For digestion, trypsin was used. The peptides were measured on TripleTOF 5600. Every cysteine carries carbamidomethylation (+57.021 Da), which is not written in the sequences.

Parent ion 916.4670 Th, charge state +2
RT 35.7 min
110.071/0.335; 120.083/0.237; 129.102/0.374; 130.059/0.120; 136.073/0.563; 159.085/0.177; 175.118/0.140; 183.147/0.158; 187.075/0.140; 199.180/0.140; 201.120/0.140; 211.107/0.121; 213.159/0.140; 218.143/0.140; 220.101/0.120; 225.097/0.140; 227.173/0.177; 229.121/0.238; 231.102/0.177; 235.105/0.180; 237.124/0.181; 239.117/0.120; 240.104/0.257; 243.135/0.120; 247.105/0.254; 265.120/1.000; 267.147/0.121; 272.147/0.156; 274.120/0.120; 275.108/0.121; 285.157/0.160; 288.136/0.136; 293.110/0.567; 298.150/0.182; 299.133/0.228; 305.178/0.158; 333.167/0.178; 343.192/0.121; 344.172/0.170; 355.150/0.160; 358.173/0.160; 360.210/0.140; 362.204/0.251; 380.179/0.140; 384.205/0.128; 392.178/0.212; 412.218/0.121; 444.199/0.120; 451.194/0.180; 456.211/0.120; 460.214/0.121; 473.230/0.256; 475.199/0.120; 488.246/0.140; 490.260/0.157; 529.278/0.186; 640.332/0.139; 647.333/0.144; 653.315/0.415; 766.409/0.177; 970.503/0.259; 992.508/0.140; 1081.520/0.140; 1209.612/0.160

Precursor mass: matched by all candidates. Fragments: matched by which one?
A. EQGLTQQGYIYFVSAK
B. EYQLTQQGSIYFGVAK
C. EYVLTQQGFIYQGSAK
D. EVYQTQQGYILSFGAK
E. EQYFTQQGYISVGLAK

C - EYVLTQQGFIYQGSAK. b and y ion matches: 1 for A, 1 for B, 8 for C, 2 for D and 0 for E.

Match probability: 99%
Assigned peaks: 305.178 [y3] | 362.204 [y4] | 490.260 [y5] | 653.315 [y6] | 766.409 [y7] | 970.503 [y9] | 293.110 [b2] | 392.178 [b3] | 129.102 [y1-H2O] | 201.120 [y2-NH3] | 473.230 [y5-NH3] | 1081.520 [y10-NH3] | 1209.612 [y11-NH3] | 275.108 [b2-H2O] | 265.120 [a2] | 120.083 [imm(F)] | 136.073 [imm(Y)]